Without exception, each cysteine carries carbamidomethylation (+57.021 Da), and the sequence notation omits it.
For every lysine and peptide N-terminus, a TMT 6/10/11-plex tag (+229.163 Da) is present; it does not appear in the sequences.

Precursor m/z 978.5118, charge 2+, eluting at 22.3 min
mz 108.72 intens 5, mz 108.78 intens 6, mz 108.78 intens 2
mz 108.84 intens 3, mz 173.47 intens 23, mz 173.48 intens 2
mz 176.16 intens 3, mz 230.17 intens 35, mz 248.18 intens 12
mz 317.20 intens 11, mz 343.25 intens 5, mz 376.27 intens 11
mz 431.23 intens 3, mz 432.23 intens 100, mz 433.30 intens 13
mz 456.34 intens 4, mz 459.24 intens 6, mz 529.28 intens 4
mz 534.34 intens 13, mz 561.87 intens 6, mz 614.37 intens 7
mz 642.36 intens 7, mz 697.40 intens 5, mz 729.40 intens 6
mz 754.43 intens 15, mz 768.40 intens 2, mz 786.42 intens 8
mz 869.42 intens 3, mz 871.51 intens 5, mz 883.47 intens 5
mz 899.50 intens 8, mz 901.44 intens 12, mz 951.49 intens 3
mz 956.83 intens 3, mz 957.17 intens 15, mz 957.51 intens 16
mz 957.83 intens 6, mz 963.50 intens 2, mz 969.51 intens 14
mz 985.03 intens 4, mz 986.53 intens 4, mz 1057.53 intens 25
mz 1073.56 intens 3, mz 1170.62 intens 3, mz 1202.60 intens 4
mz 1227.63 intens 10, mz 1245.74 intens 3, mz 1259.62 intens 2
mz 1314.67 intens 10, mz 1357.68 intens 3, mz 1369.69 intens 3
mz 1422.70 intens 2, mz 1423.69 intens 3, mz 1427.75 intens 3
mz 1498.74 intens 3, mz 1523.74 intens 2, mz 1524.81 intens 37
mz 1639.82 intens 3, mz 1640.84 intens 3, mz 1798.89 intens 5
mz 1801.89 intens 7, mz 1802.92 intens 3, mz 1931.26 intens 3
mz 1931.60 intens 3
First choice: SDPLSGISSEGYTGK
Estimated confidence: 90%
Next best: none in contention
Molecular formula: C79[13C]8H140N18[15N]2O30; Monoisotopic mass: 1955.0253 Da; Explained intensity: 68%; Bonds covered: 14 of 14; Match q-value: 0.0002; Protein match: Cytochrome c oxidase polypeptide V (CTHT_0001220, G0RZ05); Protein positions: 142-156; Organism: Chaetomium thermophilum; Measured neutral mass: 1955.009 Da
Peak identities: 376.27 is y1, 433.30 is y2, 534.34 is y3, 697.40 is y4, 754.43 is y5, 883.47 is y6, 1057.53 is y8, 1170.62 is y9, 1227.63 is y10, 1314.67 is y11, 1427.75 is y12, 1524.81 is y13, 1639.82 is y14, 317.20 is b1, 432.23 is b2, 529.28 is b3, 642.36 is b4, 729.40 is b5, 786.42 is b6, 899.50 is b7, 986.53 is b8, 1073.56 is b9, 1202.60 is b10, 1259.62 is b11, 1422.70 is b12, 1523.74 is b13, 768.40 is b6-H2O, 614.37 is a4, 871.51 is a7, 969.51 is parent-H2O^2, 230.17 is cleaved tag, 1640.84 is y14+i

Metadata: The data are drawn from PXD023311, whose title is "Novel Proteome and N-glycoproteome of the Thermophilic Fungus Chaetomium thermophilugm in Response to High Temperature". Organism(s): Thermochaetoides thermophila. Experimental condition: strain: CGMCC 3.17990; material: mycelium; medium: CCM medium; time: 3 days growth; temperature: 30, 50 and 55 °C mixed in one TMT set; fraction: 9. Peptides were produced with trypsin as the protease. Tandem mass spectra were obtained on Q Exactive Plus by means of HCD fragmentation.